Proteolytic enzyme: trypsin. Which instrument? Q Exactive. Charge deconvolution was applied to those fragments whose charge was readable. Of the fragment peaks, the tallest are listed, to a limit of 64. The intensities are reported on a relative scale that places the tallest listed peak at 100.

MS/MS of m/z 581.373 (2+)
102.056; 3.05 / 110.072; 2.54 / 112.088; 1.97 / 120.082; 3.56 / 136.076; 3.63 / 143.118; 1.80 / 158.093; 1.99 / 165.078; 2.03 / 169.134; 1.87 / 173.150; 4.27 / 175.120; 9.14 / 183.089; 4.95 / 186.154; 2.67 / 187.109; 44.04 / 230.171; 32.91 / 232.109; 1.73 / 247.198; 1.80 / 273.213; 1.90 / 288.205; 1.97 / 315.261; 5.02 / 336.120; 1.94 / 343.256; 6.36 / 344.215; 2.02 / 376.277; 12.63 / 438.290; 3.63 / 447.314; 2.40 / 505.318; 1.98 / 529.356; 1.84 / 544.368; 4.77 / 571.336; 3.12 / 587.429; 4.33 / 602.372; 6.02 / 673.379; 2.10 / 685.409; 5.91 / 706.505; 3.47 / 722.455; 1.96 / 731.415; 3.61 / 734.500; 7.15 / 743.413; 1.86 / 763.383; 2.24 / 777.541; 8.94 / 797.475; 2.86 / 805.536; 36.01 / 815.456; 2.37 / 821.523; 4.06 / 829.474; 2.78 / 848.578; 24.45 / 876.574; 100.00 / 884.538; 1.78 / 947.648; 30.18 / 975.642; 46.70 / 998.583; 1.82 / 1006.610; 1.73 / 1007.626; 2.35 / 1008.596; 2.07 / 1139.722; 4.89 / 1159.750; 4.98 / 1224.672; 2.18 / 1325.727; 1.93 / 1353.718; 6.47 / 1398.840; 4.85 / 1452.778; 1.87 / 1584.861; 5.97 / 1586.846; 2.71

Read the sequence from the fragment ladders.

The precursor appears at m/z 581.373 with charge 2+; its neutral mass is 1160.731 Da.

Reading from the N-terminal end, the b series starts at a proton (1.007):
b1 587.429: +586.422 = K(+229.16) with the terminal +229.16
b2 734.500: +147.071 = F
b3 805.536: +71.036 = A
b4 876.574: +71.038 = A
b5 975.642: +99.068 = V
MH+ minus water minus the last b ion: 168.09 = a mass that would fit A + P

These steps get as far as [+229.1629]-K[+229.1629]FAAV<168.09>, leaving the gaps open.

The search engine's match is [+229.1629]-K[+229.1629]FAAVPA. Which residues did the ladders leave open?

168.09 = PA (calculated 168.090)
Whole peptide: calculated 1160.732 Da, measured 1160.731.

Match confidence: good
Fragment ions:
120.082  Imm-F
187.109  y2
230.171  intact tag
587.429  b1
706.505  a2
734.500  b2
777.541  a3
805.536  b3
848.578  a4
876.574  b4
947.648  a5
975.642  b5